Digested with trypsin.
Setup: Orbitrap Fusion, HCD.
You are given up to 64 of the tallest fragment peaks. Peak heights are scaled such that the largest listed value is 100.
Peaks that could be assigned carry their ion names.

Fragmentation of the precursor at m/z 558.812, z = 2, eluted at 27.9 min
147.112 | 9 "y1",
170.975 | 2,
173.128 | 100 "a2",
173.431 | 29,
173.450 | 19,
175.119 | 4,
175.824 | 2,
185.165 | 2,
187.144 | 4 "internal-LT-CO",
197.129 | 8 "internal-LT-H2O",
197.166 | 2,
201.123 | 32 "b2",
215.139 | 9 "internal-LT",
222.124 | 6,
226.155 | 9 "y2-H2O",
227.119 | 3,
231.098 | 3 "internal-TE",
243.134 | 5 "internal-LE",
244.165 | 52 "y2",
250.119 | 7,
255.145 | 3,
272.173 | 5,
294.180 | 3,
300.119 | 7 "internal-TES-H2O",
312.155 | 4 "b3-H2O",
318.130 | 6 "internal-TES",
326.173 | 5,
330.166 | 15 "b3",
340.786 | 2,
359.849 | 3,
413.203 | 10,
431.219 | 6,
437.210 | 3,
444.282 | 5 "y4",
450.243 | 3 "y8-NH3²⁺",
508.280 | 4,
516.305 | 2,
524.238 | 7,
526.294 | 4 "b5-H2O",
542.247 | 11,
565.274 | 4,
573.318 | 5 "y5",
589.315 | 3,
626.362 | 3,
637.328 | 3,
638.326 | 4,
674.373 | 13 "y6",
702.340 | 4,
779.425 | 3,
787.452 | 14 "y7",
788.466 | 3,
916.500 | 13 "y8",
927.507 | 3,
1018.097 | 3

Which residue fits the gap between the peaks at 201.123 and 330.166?
Between the peaks lies a gap of 129.043, matching glutamate (E), for which the residue mass is 129.043.

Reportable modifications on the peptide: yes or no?
The answer is no.

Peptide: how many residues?
Number of residues: 10.

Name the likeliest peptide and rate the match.
#1 SLELTESIPK: 99%